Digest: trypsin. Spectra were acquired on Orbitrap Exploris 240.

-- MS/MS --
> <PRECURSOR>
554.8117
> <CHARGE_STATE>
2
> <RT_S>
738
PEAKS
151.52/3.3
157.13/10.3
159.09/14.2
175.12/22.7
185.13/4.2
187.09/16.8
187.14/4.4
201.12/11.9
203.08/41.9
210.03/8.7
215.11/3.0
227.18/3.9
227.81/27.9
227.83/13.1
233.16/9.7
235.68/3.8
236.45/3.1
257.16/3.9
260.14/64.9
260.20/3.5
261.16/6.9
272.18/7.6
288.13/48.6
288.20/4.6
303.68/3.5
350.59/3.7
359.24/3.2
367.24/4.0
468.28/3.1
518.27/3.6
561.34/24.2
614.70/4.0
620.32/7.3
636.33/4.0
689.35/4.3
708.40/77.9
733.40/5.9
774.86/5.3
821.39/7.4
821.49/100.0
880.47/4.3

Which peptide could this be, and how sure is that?
TWLFSTVVR
Probability: 0.98

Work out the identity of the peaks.
Imm-W (159.09) | y1 (175.12) | internal TV (201.12) | internal LF-CO (233.16) | y2-NH3 (257.16) | a2 (260.14) | internal LF (261.16) | b2 (288.13) | y5 (561.34) | y6 (708.40) | y7 (821.49)

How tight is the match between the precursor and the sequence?
The m/z should be 554.8111 in theory, so the error is +1.1 ppm.

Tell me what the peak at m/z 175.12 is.
What appears at m/z 175.12 is y1, namely the last residue (R), charge 1+.

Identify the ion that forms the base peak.
The m/z 821.49 peak is y7, meaning the last 7 residues (LFSTVVR), charge 1+.

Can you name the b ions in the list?
b2.